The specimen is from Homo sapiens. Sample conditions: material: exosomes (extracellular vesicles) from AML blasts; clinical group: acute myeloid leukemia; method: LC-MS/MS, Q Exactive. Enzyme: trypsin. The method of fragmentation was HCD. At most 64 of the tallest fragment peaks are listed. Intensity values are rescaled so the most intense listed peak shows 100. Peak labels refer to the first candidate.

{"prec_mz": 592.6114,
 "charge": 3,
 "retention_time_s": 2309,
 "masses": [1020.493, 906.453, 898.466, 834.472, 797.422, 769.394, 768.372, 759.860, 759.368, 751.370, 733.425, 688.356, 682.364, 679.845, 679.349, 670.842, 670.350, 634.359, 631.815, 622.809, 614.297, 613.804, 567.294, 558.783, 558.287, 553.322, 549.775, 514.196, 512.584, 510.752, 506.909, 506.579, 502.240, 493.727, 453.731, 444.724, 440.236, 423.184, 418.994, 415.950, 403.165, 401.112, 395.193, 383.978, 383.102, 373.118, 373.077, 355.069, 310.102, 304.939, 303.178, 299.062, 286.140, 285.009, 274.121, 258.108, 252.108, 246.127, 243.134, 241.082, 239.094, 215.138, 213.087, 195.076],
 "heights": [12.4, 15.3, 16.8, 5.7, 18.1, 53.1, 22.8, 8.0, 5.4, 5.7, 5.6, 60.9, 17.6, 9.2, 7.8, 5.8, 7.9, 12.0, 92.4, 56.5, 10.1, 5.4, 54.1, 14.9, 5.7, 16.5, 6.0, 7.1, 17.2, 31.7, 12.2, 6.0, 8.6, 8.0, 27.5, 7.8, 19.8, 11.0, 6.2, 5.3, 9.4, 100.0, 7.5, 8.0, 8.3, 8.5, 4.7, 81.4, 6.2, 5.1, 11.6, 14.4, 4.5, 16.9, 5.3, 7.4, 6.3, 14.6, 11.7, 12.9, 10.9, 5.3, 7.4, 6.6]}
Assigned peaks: y2 at 303.178, y3 at 440.236, y4 at 553.322, y5 at 682.364, y6 at 769.394, y7 at 906.453, y7^2 at 453.731, y8 at 1020.493, y8^2 at 510.752, y9^2 at 567.294, y10^2 at 631.815, y11^2 at 688.356, y12^2 at 768.372, y12^3 at 512.584, b2 at 241.082, b3 at 401.112, b4 at 514.196, y7-H2O^2 at 444.724, y8-NH3^2 at 502.240, y9-H2O^2 at 558.287, y9-NH3^2 at 558.783, y10-H2O^2 at 622.809, y11-H2O^2 at 679.349, y11-NH3^2 at 679.845, y12-H2O^2 at 759.368, y12-NH3^2 at 759.860, b3-H2O at 383.102, a2 at 213.087, a3 at 373.118, int LE-CO at 215.138, int LE at 243.134, int C[Carbamidomethyl]L-CO at 246.127, int NH at 252.108, int C[Carbamidomethyl]L at 274.121, int EC[Carbamidomethyl]L at 403.165
Rank 1: [Gln->pyro-Glu]-QEC[Carbamidomethyl]LELNHSELHQR [99%]
Monoisotopic mass: 1774.8057 Da
Share of listed intensity explained: 71%
Organism: Homo sapiens